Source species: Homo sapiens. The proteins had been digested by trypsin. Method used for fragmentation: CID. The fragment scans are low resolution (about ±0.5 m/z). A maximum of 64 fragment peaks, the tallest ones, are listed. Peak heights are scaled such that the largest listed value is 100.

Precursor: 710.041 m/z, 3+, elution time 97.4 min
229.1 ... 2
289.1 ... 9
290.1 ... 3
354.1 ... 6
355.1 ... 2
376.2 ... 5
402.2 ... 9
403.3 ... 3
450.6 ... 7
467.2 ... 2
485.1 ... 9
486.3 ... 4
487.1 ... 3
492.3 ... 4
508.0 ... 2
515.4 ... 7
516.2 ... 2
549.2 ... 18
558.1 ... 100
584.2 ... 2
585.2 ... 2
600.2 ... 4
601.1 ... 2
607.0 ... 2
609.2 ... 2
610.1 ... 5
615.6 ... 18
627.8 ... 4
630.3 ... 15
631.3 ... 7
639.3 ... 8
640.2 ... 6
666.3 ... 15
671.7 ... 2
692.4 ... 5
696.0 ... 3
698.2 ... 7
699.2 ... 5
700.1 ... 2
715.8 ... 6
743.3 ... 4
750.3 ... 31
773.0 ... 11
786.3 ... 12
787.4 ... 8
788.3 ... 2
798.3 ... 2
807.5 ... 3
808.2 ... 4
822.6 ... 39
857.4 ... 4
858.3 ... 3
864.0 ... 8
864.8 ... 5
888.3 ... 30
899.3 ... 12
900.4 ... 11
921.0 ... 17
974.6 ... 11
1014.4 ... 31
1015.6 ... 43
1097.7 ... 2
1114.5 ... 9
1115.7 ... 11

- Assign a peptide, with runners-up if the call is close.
  [+229.1629]-YVFFLDPC[+57.0215]NLDLINR - 0.99

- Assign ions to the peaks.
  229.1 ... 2 n/a
289.1 ... 9 y2
290.1 ... 3 n/a
354.1 ... 6 n/a
355.1 ... 2 n/a
376.2 ... 5 n/a
402.2 ... 9 y3
403.3 ... 3 y3 iso1
450.6 ... 7 n/a
467.2 ... 2 n/a
485.1 ... 9 n/a
486.3 ... 4 n/a
487.1 ... 3 n/a
492.3 ... 4 b2
508.0 ... 2 n/a
515.4 ... 7 y4
516.2 ... 2 y4 iso1
549.2 ... 18 y9-NH3²⁺ or y9-H2O²⁺
558.1 ... 100 y9²⁺
584.2 ... 2 n/a
585.2 ... 2 n/a
600.2 ... 4 n/a
601.1 ... 2 n/a
607.0 ... 2 n/a
609.2 ... 2 n/a
610.1 ... 5 n/a
615.6 ... 18 y10²⁺
627.8 ... 4 n/a
630.3 ... 15 y5
631.3 ... 7 y5 iso1
639.3 ... 8 b3
640.2 ... 6 n/a
666.3 ... 15 n/a
671.7 ... 2 y11²⁺
692.4 ... 5 n/a
696.0 ... 3 n/a
698.2 ... 7 n/a
699.2 ... 5 n/a
700.1 ... 2 n/a
715.8 ... 6 n/a
743.3 ... 4 y6
750.3 ... 31 b10²⁺
773.0 ... 11 n/a
786.3 ... 12 b4
787.4 ... 8 n/a
788.3 ... 2 n/a
798.3 ... 2 b11-H2O²⁺
807.5 ... 3 b11²⁺
808.2 ... 4 n/a
822.6 ... 39 n/a
857.4 ... 4 y7
858.3 ... 3 y7 iso1
864.0 ... 8 b12²⁺
864.8 ... 5 n/a
888.3 ... 30 n/a
899.3 ... 12 n/a
900.4 ... 11 n/a
921.0 ... 17 n/a
974.6 ... 11 n/a
1014.4 ... 31 b6
1015.6 ... 43 n/a
1097.7 ... 2 n/a
1114.5 ... 9 y9
1115.7 ... 11 n/a

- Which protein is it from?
  Choline transporter-like protein 1 (SLC44A1, Q8WWI5), residues 91 to 105.

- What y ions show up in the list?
  y2, y3, y4, y5, y6, y7, y9, y10 and y11.

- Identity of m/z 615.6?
  m/z 615.6 corresponds to y10²⁺, i.e. the last 10 residues (DPCNLDLINR), charge 2+.

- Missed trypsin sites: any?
  None present.